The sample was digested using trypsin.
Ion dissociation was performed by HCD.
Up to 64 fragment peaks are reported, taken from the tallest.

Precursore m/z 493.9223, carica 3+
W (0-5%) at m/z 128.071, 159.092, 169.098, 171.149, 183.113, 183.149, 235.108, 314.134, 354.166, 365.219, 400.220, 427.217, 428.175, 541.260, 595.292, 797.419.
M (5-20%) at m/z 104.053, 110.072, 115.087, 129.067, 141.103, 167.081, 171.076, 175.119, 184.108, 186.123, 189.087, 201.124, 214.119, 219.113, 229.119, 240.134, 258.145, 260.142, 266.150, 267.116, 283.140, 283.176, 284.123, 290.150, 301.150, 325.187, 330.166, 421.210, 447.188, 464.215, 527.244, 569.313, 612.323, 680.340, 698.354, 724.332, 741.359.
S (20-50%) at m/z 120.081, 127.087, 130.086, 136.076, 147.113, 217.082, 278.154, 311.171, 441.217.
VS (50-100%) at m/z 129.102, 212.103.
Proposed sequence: TDLPNVVEK(+43.01)YMK
How sure: about even, 40%
Also possible: something else (about even, 60%)
Precursor neutral mass: 1478.745 Da
Labelled peaks:
imm(M): 104.05
y1-H2O: 129.10
y1-NH3: 130.09
imm(Y): 136.08
y1: 147.11
a2: 189.09
b2: 217.08
y2-H2O: 260.14
y2: 278.15
int. PNV: 311.17
int. LPN: 325.19
b3: 330.17
int. VEK(+43.01): 400.22
b4: 427.22
y3: 441.22
int. EK(+43.01)Y: 464.22
b5: 541.26
y4-NH3: 595.29
y4: 612.32
y5-NH3: 724.33
y5: 741.36